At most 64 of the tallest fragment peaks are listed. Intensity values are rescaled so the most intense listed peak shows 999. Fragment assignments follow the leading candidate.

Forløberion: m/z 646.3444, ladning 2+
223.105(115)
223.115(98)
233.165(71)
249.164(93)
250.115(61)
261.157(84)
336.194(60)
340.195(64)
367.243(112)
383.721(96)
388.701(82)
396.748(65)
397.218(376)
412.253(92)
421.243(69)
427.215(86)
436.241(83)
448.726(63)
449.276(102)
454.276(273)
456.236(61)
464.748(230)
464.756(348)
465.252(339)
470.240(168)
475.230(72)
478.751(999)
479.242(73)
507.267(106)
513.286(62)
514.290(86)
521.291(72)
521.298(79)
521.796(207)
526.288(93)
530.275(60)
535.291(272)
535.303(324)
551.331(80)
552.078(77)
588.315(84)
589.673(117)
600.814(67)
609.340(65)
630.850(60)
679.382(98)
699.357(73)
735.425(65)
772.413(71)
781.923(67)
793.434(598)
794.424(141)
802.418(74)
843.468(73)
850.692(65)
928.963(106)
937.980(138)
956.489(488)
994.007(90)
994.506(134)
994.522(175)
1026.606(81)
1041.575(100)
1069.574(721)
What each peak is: 223.105 (y(2) +FG), 336.194 (y(3) +L), 994.506 (y(8)), 454.276 (b(4)), 551.331 (b(5) +P), 679.382 (b(6) +Q), 340.195 (b(6)^2), 793.434 (b(7) +N), 397.218 (b(7)^2), 956.489 (b(8) +Y), 478.751 (b(8)^2), 1069.574 (b(9) +L), 535.291 (b(9)^2), 388.701 (b(7)-NH3^2), 470.240 (b(8)-NH3^2), 526.288 (b(9)-H2O^2), 1041.575 (a(9)), 233.165 (internal LF-CO), 261.157 (internal LF), 367.243 (internal PLR)
Best candidate: SPLRPQNYLFG
Certainty: 99%
Mods: none
Elemental formula: C60H90N16O16
Calculated mass: 1290.6721 Da
Explained intensity: 51%
Protein: Nucleophosmin (Npm1, Q61937)
Location: 10-20
Organism: Mus musculus
Residues the ladder does not order: S1-L3, F10-G11

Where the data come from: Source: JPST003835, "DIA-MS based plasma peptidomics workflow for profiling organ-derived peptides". Sample species: Mus musculus. Sample details: material: cerebellum; extract: endogenous peptide extract. These are peptides measured without any protease digest. Run on timsTOF HT.